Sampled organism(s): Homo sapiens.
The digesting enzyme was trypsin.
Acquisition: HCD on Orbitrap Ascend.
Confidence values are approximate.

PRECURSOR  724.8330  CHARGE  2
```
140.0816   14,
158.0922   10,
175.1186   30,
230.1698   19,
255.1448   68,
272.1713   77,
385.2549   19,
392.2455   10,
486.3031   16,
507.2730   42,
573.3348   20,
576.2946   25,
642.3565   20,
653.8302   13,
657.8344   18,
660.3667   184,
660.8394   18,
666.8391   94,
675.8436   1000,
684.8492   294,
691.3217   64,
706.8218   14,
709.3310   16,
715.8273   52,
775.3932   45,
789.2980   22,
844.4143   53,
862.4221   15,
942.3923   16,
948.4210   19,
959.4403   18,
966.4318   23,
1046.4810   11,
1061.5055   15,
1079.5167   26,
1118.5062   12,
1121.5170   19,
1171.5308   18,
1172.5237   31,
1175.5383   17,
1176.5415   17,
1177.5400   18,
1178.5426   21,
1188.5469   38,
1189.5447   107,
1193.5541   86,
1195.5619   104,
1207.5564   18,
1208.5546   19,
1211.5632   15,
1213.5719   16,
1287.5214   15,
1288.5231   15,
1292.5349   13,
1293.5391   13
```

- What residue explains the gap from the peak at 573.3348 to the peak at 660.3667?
  The separation is 87.0319, consistent with serine (S) at residue mass 87.0320.

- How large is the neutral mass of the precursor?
  Neutral mass = 2 × (m/z − 1.00728) = 1447.651 Da.

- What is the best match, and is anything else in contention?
  [+304.2071]-SDS[+79.9663]DSSTLPR
Confidence: near certain

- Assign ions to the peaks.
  [(175.1186, "y_1"), (272.1713, "y_2"), (385.2549, "y_3"), (486.3031, "y_4"), (573.3348, "y_5"), (660.3667, "y_6"), (775.3932, "y_7"), (942.3923, "y_8"), (392.2455, "b_1"), (507.2730, "b_2"), (789.2980, "b_4"), (158.0922, "y_1-NH3"), (255.1448, "y_2-NH3"), (642.3565, "y_6-H2O"), (844.4143, "y_8-H3PO4"), (959.4403, "y_9-H3PO4"), (576.2946, "b_3-H3PO4"), (691.3217, "b_4-H3PO4"), (966.4318, "b_7-H3PO4"), (1079.5167, "b_8-H3PO4"), (675.8436, "p-H3PO4^2"), (715.8273, "p-H2O^2")]

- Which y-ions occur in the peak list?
  y1, y2, y3, y4, y5, y6, y7 and y8.

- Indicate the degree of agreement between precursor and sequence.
  Using the theoretical m/z of 724.8331, one obtains an error of -0.1 ppm.

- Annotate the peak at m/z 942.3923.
  The annotation at m/z 942.3923 is y_8, which stands for the last 8 residues (SDSSTLPR), charge 1+.